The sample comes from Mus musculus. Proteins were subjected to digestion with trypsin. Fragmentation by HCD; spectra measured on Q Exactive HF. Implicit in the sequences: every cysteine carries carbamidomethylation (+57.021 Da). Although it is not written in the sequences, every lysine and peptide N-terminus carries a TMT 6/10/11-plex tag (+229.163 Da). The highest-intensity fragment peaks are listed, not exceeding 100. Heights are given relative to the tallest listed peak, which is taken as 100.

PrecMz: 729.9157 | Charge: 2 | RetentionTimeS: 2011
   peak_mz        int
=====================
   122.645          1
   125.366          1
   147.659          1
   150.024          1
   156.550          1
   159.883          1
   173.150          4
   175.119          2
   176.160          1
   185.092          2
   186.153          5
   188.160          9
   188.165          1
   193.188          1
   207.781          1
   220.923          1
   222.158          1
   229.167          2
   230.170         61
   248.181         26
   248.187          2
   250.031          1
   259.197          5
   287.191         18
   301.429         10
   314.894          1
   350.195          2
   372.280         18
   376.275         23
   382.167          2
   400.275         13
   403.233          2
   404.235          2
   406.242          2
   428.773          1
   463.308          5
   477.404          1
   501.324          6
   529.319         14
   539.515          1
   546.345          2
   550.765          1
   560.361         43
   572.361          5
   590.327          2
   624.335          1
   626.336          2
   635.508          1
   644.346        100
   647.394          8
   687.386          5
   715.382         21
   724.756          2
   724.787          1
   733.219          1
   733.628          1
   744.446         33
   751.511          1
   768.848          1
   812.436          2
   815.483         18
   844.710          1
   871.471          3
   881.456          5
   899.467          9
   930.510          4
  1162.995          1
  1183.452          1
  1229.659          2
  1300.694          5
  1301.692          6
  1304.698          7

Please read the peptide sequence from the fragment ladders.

The 2+ precursor at m/z 729.9157 corresponds to a neutral mass of 1457.817 Da.

In the y series, reading runs from the C-terminus and begins at water plus a proton (19.018):
y1 376.275: +357.257 = K(+229.16)
y2 463.308: +87.033 = S
y3 560.361: +97.053 = P
y4 647.394: +87.033 = S
y5 744.446: +97.052 = P
y6 815.483: +71.037 = A
y7 930.510: +115.027 = D
Last y -> MH+ (whole peptide): 528.31 = a gap, perhaps L/I + W, after taking off the terminal +229.16

For the b series, read from the N-terminus and start from a proton (1.007):
b1 287.191: +286.184 = G with the terminal +229.16
b2 400.275: +113.084 = L/I
b3 529.319: +129.044 = E
b4 644.346: +115.027 = D
b5 715.382: +71.036 = A
b6 812.436: +97.054 = P
b7 899.467: +87.031 = S
Subtracting water and the last b ion from MH+: 541.35 = an unread stretch

Matched to GLEDAPSPSK, 1457.813 Da calc. The ladders do not distinguish L from I.

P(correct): 99%
Fragment matches: 185.092: int. PS, 230.170: whole tag, 259.197: a1, 287.191: b1, 372.280: a2, 376.275: y1, 400.275: b2, 463.308: y2, 501.324: a3, 529.319: b3, 560.361: y3, 626.336: b4-H2O, 644.346: b4, 647.394: y4, 687.386: a5, 715.382: b5, 744.446: y5, 812.436: b6, 815.483: y6, 871.471: a7, 881.456: b7-H2O, 899.467: b7, 930.510: y7